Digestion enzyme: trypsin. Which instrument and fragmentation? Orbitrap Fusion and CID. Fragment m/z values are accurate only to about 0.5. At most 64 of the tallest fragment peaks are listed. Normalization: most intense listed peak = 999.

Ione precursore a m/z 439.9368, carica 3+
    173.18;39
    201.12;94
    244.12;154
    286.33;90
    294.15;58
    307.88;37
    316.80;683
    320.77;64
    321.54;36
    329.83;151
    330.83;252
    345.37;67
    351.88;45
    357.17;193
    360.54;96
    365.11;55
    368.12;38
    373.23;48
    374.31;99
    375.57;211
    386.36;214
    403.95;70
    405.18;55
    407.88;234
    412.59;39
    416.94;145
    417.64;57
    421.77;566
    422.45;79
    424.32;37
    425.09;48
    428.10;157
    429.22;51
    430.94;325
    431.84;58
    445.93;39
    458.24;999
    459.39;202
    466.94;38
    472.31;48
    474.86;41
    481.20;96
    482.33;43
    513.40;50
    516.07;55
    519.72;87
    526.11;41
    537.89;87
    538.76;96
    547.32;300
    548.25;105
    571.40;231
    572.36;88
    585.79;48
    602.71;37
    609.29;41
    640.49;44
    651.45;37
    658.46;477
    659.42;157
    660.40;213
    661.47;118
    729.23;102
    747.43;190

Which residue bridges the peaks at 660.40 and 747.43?
Delta = 87.03; match: serine (S) (residue mass 87.03).

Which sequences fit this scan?
FDKGVLSITLPK (almost certain, 99%)

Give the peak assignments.
244.12,y_2
286.33,y_5++
329.83,y_6++
330.83,b_6++
357.17,y_3
373.23,b_3-H2O
374.31,b_7++
386.36,y_7++
421.77,b_8-H2O++
430.94,b_8++
458.24,y_4
459.39,y_4 iso1
481.20,b_9++
537.89,b_10++
547.32,b_5
548.25,b_5 iso1
571.40,y_5
572.36,y_5 iso1
658.46,y_6
659.42,y_6 iso1
660.40,b_6
661.47,b_6 iso1
747.43,b_7

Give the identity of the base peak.
It is y_4 at m/z 458.24: the last 4 residues (TLPK), charge 1+.